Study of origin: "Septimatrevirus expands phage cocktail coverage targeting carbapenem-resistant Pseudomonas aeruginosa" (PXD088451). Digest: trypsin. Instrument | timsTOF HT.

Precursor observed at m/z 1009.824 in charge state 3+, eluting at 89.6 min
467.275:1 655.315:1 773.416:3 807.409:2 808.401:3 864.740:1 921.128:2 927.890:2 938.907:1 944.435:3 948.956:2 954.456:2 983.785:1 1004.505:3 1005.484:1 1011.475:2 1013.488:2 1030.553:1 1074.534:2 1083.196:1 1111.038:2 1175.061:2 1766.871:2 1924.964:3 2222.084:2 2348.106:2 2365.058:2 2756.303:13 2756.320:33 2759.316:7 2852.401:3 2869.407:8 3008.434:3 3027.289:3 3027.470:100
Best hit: SALPYFQPDLEGHWLAVSGLDQQN[+0.9840]GQR 35%; something unlisted 65%
Interpreted peaks: 1766.871 (y16), 1111.038 (y20²⁺), 1175.061 (y21²⁺), 2756.303 (y24), 2869.407 (y25), 807.409 (b7), 1924.964 (b17), 2852.401 (y25-NH3), 954.456 (b17-NH3²⁺), 3027.470 (precursor)